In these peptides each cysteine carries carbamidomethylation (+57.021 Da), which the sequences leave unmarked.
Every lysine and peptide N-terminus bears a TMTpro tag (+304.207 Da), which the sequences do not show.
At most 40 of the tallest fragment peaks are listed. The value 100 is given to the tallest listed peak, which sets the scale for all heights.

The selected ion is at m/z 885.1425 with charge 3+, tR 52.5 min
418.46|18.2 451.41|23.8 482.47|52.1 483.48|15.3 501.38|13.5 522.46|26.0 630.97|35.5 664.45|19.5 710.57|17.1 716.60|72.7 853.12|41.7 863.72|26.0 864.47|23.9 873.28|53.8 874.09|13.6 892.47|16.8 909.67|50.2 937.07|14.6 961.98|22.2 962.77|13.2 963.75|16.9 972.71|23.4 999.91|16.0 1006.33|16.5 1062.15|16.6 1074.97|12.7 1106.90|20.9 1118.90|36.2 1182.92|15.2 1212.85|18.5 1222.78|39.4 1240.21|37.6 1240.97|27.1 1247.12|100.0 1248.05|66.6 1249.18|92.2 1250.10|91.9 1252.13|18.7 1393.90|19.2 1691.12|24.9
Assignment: ILKPAEGNPTDQAGFSEDR
ID confidence: high
Close rivals: nothing close
Monoisotopic mass: 2652.4004 Da | Intensity explained: 47% | Backbone bonds with an ion: 11 of 18 | Source protein: Ankyrin repeat and LEM domain-containing protein 2 (ANKLE2, Q86XL3) | Taxon: Homo sapiens
Peak labels: b1 at 418.46, b3++ at 482.47, b6++ at 630.97, y6 at 710.57, b8++ at 716.60, b11-H2O++ at 864.47, b11++ at 873.28, y8-NH3 at 892.47, y8 at 909.67, b12++ at 937.07, b3 or b13-H2O++ at 963.75, b13++ at 972.71, y17++ at 1062.15, b15++ at 1074.97, y18++ at 1118.90, b17++ at 1182.92, y11 at 1222.78, b18++ at 1240.21, y13 at 1393.90, y16 at 1691.12

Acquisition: Species sampled: Homo sapiens. Experimental condition: strain: Ramos; material: cells. Protein digestion was performed with trypsin. Fragmentation method: CID. The fragment scans are low resolution (about ±0.5 m/z).